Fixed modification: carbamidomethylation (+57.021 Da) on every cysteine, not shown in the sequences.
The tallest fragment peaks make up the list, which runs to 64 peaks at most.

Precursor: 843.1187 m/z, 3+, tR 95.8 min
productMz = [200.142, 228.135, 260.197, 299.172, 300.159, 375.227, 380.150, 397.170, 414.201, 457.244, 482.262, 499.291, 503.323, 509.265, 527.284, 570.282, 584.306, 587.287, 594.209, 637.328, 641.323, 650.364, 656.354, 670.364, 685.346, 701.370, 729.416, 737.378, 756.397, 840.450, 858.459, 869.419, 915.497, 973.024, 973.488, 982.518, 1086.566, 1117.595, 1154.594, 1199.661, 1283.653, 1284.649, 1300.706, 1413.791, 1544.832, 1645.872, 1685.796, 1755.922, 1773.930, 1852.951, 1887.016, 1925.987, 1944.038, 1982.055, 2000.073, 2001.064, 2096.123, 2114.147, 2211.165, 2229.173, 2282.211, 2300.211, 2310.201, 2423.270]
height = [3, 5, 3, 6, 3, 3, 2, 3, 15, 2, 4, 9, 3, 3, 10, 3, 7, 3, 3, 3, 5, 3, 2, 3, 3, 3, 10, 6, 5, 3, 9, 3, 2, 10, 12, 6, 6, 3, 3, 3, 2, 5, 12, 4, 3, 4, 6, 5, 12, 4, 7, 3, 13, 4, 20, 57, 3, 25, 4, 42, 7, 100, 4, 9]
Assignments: 2300.21 -> y21, 2001.06 -> y18, 2229.17 -> y20, 2114.15 -> y19, 414.20 -> b4, 1944.04 -> y17, 1300.71 -> y11, 973.49 -> y8, 1773.93 -> y15, 729.42 -> y6, 527.28 -> b5, 499.29 -> a5, 858.46 -> y7, 1887.02 -> y16, 584.31 -> b6, 2282.21 -> y21-H2O, 299.17 -> b3, 1086.57 -> y9, 737.38 -> b8-NH3, 1755.92 -> y15-H2O, 641.32 -> b7, 228.14 -> b2, 2211.17 -> y20-H2O, 1413.79 -> y12, 1645.87 -> y14, 375.23 -> y3, 1544.83 -> y13, 260.20 -> y2, 503.32 -> y4, 300.16 -> int(IAD), 397.17 -> b4-NH3, 200.14 -> a2, 2096.12 -> y19-H2O, 840.45 -> y7-H2O, 1199.66 -> y10
Matches:
1. NIADLGGLQTMITLLDEPEKDLK - very high
Modified residues: none
Mass error: +3.6 ppm
Residues the ladder does not order: N1-I2, P18-E19, L22-K23

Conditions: Species: Adineta vaga. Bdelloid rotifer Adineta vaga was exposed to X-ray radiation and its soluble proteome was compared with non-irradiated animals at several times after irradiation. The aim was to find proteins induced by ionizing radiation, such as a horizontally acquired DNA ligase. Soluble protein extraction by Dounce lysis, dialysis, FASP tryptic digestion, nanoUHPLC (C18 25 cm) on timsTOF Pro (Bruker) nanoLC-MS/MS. Experimental condition: material: whole animal soluble protein extract. Protease used: trypsin. Spectra were acquired on timsTOF Pro.